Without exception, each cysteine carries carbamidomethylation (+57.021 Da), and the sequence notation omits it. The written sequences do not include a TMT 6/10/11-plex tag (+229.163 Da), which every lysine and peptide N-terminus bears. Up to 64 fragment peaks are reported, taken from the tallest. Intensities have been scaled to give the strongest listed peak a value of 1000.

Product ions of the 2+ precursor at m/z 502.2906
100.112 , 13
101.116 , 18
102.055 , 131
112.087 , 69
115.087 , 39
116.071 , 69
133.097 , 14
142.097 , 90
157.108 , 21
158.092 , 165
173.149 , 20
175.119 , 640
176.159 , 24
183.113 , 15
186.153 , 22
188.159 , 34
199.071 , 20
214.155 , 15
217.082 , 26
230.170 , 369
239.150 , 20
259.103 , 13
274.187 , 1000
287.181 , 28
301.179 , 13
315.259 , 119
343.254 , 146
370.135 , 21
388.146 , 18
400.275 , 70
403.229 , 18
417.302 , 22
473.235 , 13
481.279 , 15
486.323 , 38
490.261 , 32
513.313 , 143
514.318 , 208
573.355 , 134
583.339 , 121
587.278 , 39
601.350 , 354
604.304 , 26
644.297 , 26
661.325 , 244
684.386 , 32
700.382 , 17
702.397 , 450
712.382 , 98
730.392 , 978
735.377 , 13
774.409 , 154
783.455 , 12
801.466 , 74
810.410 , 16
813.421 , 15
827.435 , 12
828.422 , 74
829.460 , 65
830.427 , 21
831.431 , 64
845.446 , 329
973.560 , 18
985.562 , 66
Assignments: 175.119 [y1 +R], 274.187 [y2 +V], 403.229 [y3 +E], 490.261 [y4 +S], 604.304 [y5 +N], 661.325 [y6 +G], 343.254 [b1 +L], 400.275 [b2 +G], 514.318 [b3 +N], 601.350 [b4 +S], 730.392 [b5 +E], 829.460 [b6 +V], 157.108 [y1-H2O], 158.092 [y1-NH3], 473.235 [y4-NH3], 587.278 [y5-NH3], 644.297 [y6-NH3], 583.339 [b4-H2O], 712.382 [b5-H2O], 315.259 [a1], 486.323 [a3], 573.355 [a4], 702.397 [a5], 801.466 [a6], 199.071 [SE-H2O internal], 217.082 [SE internal], 259.103 [GNS internal], 388.146 [GNSE internal], 102.055 [imm E], 112.087 [imm R-NH3], 230.170 [intact tag]
Best hit: LGNSEVR
Match probability: 0.99
Chemical formula: C39[13C]4H75N12[15N]O14
Monoisotopic mass: 1002.5661 Da
Precursor mass error: +0.5 ppm
Bond coverage: 6 of 6
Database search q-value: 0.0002
Order not fixed by the main ion series: none

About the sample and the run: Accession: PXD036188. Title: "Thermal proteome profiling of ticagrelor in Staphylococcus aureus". This sample is of Staphylococcus aureus origin. Experimental condition: tmt mix: ticagrelor doses and temperatures (2D thermal proteome profiling). Cleavage enzyme: trypsin. Spectra from Q Exactive.